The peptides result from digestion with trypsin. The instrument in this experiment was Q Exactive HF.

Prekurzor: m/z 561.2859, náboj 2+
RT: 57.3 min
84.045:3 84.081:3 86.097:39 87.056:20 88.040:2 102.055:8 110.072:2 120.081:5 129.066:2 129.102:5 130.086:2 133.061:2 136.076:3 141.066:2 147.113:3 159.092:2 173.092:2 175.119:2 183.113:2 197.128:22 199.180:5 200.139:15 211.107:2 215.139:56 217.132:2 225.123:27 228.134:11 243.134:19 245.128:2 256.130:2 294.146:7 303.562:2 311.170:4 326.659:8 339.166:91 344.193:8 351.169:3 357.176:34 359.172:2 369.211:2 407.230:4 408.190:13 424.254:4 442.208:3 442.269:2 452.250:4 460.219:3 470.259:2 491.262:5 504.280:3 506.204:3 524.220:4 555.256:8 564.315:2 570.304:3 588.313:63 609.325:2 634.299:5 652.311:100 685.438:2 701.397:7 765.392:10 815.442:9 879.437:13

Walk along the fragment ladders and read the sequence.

The neutral mass of the precursor (m/z 561.2859, 2+) is 1120.557 Da.

We read the y series from the C-terminus, starting from water plus a proton (19.018):
y1 147.113: +128.095 = K
y2 294.146: +147.033 = M(+15.99)
y3 351.169: +57.023 = G
y4 408.190: +57.021 = G
y5 555.256: +147.066 = F
y6 652.311: +97.055 = P
y7 765.392: +113.081 = L/I
y8 879.437: +114.045 = N
From the last y ion to the whole peptide (MH+): 242.13 = a gap that fits E + L/I, or K + N (order open)

We read the b series from the N-terminus, starting from a proton (1.007):
b2 243.134: +242.127 = a gap that fits E + L/I, or K + N (order open)
b3 357.176: +114.042 = N
b4 470.259: +113.083 = L/I

That gives {242.127}NLPFGGM[Oxidation]K; these steps do not settle the rest. L is written for L/I.

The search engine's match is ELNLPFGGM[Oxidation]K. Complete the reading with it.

242.127 = EL (calculated 242.127)
Calculated mass 1120.559 Da; observed 1120.557 Da.

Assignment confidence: 0.99
Peak annotations: 84.05 imm. E-H2O, 84.08 imm. K-NH3, 86.10 imm. L/I, 87.06 imm. N, 102.06 a1, 120.08 imm. F, 129.10 y1-H2O, 130.09 y1-NH3, 147.11 y1, 200.14 int(LN-CO), 215.14 a2, 217.13 int(PF-CO), 225.12 b2-H2O, 228.13 int(LN), 243.13 b2, 245.13 int(PF), 294.15 y2, 326.66 y6^2+, 339.17 b3-H2O, 344.19 y4-CH4SO, 351.17 y3, 357.18 b3, 359.17 int(PFGG), 408.19 y4, 452.25 b4-H2O, 470.26 b4, 491.26 y5-CH4SO, 506.20 int(PFGGM[Oxidation]), 555.26 y5, 588.31 y6-CH4SO, 652.31 y6, 701.40 y7-CH4SO, 765.39 y7, 815.44 y8-CH4SO, 879.44 y8